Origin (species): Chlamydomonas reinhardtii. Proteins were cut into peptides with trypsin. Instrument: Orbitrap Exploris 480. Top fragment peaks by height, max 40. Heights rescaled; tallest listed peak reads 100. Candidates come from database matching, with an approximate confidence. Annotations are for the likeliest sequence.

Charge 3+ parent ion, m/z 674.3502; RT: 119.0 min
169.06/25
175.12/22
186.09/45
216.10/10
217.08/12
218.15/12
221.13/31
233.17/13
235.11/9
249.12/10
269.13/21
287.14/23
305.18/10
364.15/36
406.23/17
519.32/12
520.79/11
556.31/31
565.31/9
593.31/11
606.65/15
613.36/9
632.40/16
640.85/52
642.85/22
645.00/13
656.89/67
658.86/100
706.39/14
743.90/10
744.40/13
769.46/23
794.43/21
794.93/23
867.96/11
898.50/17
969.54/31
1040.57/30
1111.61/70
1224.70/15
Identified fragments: b2-NH3 = 169.06, b2 = 186.09, NT internal = 216.10, TD internal = 217.08, y2 = 218.15, TF-CO internal = 221.13, TF internal = 249.12, b3-H2O = 269.13, b3 = 287.14, y3 = 305.18, FTD internal = 364.15, y4 = 406.23, y5 = 519.32, y10++ = 520.79, y11++ = 556.31, y6 = 632.40, y14++ = 743.90, y14++ iso1 = 744.40, y7 = 769.46, y15++ = 794.43, y15++ iso1 = 794.93, y16++ = 867.96, y8 = 898.50, y9 = 969.54, y10 = 1040.57, y11 = 1111.61, y12 = 1224.70
Peptide call: ANTFTDFIAAAEHLITSAK 99%
PTMs: none | Elemental formula: C91H141N23O29 | Monoisotopic mass: 2020.0266 Da | Cleavages seen: 15 of 18 | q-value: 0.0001 | Source protein: Prolyl endopeptidase (CHLRE_17g697650v5, A0A2K3CNQ9) | Residues the ladder does not order: A1-N2, D6-F7, A18-K19